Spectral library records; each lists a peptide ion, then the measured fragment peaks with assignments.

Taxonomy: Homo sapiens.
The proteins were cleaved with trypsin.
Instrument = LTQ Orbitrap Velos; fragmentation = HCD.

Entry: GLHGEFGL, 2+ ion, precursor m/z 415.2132
65.900;16
70.169;16
72.154;18
73.769;19
77.527;20
79.189;16
84.045;21 imm. E-H2O
84.943;22
86.092;26
86.097;999 imm. L/I
91.363;20
91.606;165
110.072;456 imm. H
110.990;23
111.213;30
111.220;37
111.447;29
115.554;17
120.081;250 imm. F
132.102;410 y1
138.066;24
143.118;280 a2
169.060;25
178.659;21
189.123;175 y2
195.088;119 int HG
223.083;25
234.125;21
248.501;19
290.161;86 b3-H2O
306.120;44 int HGE-H2O
307.156;38
308.170;77 b3
324.129;38 int HGE
365.192;88 b4
494.233;32 b5
Chance of being right: 99%